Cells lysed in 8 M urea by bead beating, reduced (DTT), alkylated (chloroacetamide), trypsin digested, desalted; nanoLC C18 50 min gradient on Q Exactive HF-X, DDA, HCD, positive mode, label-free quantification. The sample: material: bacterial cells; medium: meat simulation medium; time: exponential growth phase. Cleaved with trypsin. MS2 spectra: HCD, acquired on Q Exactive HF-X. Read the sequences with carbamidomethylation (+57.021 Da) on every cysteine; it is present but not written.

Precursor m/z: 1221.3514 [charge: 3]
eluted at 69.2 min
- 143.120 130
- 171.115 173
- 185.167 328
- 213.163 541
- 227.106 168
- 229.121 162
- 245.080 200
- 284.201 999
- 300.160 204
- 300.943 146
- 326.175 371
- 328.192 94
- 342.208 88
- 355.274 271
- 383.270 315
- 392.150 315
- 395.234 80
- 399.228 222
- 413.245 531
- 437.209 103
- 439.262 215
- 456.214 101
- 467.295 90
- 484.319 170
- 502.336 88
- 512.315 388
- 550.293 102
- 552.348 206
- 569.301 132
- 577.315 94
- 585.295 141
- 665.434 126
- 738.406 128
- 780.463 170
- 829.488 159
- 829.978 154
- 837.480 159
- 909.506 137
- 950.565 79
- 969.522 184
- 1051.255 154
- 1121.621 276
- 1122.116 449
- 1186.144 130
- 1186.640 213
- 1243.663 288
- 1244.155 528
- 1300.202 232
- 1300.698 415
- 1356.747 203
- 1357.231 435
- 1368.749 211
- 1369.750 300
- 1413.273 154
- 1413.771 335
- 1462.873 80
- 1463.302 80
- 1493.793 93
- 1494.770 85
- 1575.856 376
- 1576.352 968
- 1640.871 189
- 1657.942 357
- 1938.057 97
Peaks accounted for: 502.336: y4; 1657.942: y15; 829.488: y15^2+; 1121.621: y21^2+; 1186.144: y22^2+ +E; 1243.663: y23^2+ +D; 1300.202: y24^2+ +L; 1356.747: y25^2+ +L; 1413.273: y26^2+ +I; 1575.856: y29^2+ +PEV; 213.163: b2 +VL; 284.201: b3 +A; 383.270: b4 +V; 512.315: b5 +E; 738.406: b7 +PE; 837.480: b8 +V; 950.565: b9 +I; 484.319: y4-H2O; 185.167: a2; 355.274: a4; 300.160: internal AVE; 326.175: internal VEP; 342.208: internal EVI; 413.245: internal LAVE; 439.262: internal PEVI; 552.348: internal PEVIL; 585.295: internal PTSALD; 665.434: internal PEVILL; 1122.116: y21^2+ iso1; 1186.640: y22^2+ iso1; 1244.155: y23^2+ iso1; 1300.698: y24^2+ iso1; 1413.771: y26^2+ iso1; 1576.352: y29^2+ iso1
Match: VLAVEPEVILLDEPTSALDPVSSGKIENMLLELK (probable, 90%)
Molecular formula: C164H277N37O54S; Calculated mass: 3660.9787 Da; Mass error: +14.6 ppm; Explained intensity: 69%; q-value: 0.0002; Source protein: Phosphate ABC transporter ATP-binding protein (pstB, A0A2R7ZY39); Protein positions: 164-197; Taxon: Carnobacterium divergens; Observed mass: 3661.032 Da; Order not shown by the fragments: V1-L2, P6-E7, P14-D19, P20-L30, L31-K34